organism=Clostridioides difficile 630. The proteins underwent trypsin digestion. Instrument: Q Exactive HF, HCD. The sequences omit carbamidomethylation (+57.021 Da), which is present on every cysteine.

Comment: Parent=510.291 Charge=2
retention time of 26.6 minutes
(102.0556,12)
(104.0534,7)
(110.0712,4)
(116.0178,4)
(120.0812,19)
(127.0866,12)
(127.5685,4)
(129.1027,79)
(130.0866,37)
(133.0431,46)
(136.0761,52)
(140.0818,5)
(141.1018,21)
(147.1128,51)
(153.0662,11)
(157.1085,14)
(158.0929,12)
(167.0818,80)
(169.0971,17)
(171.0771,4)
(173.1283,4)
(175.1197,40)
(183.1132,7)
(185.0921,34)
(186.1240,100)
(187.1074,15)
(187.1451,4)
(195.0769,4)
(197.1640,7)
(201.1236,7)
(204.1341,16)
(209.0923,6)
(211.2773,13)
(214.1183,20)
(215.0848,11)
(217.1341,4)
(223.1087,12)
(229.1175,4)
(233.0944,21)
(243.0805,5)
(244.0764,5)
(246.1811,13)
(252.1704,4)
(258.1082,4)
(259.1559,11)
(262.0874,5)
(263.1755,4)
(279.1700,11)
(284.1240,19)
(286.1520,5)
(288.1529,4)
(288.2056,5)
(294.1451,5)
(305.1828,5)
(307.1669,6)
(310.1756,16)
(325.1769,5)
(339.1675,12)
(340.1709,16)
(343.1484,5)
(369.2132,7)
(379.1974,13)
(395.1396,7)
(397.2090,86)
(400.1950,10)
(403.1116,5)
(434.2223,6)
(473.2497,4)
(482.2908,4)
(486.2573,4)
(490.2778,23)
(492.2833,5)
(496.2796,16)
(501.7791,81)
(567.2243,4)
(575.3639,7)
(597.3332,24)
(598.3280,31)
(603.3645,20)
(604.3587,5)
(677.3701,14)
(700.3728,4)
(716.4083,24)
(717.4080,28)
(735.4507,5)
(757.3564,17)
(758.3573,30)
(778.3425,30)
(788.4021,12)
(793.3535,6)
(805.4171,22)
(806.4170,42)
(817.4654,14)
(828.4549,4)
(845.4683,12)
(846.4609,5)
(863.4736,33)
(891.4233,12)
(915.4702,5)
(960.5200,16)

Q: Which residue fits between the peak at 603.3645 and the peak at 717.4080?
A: Taking the difference yields 114.0435, in agreement with asparagine (N), residue mass 114.0429.

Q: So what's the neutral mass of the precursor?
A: It comes to 1018.567 Da, via (m/z − 1.00728) × 2.

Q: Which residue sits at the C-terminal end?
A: Arginine [R].

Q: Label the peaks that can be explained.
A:
y1 +R	175.12
y6	716.41
y7 +F	863.47
b4	490.28
b5 +I	603.36
b6 +N	717.41
b7 +Q	845.47
y1-H2O	157.11
y1-NH3	158.09
y2-NH3	286.15
y3-NH3	400.20
b4-NH3	473.25
prec-NH3++	501.78
immonium F	120.08

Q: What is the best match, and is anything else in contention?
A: RFSVINQR
Est. probability: 0.99
Not ruled out: nothing close

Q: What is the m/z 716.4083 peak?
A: Ion: y6. m/z: 716.4083. Corresponds to the last 6 residues (SVINQR), charge 1+.